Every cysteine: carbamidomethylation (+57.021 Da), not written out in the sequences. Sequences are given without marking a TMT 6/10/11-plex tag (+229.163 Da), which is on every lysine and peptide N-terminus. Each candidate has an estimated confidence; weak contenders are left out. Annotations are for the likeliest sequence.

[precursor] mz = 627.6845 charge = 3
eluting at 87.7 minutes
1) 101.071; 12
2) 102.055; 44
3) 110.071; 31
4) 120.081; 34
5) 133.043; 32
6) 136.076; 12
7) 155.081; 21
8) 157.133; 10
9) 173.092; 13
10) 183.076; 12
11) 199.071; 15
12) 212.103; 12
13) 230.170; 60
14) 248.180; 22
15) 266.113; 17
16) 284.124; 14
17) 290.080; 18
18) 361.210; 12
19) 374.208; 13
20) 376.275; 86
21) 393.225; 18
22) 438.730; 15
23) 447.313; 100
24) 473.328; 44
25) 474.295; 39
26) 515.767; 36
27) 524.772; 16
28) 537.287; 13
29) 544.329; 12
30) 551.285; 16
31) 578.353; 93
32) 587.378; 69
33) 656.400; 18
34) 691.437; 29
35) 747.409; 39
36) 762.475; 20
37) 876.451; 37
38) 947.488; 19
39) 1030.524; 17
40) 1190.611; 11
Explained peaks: 102.055 [immonium E], 133.043 [immonium C(cam)], 155.081 [int. AT-H2O], 173.092 [int. AT], 230.170 [cleaved tag], 290.080 [int. CE], 361.210 [b1], 376.275 [y1], 447.313 [y2], 474.295 [b2], 578.353 [y3], 587.378 [b3], 691.437 [y4], 747.409 [b4], 762.475 [y5], 876.451 [b5], 947.488 [b6], 1030.524 [b7-H2O], 1190.611 [b9]
Candidates, best first: {"MLLCEATAAIMAK": 0.99}
PTMs: only the fixed ones; Elemental formula: C76[13C]8H147N17[15N]2O22S3; Monoisotopic mass: 1880.0339 Da; Precursor error: -1.2 ppm; Matched intensity: 66%; Cleavages seen: 11 of 12; Protein: Arginine--tRNA ligase, cytoplasmic (RARS1, A0A669BY94); Location: 639-651; Organism: Oreochromis niloticus; Neutral mass: 1880.032 Da; Residues the ladder does not order: T7-A8

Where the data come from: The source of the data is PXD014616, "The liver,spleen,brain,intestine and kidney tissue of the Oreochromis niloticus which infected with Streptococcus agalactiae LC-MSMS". Material from Oreochromis niloticus niloticus was analysed. Experimental condition: fraction: 10. The peptides come from proteins digested with trypsin. Instrument and fragmentation method: Q Exactive, HCD.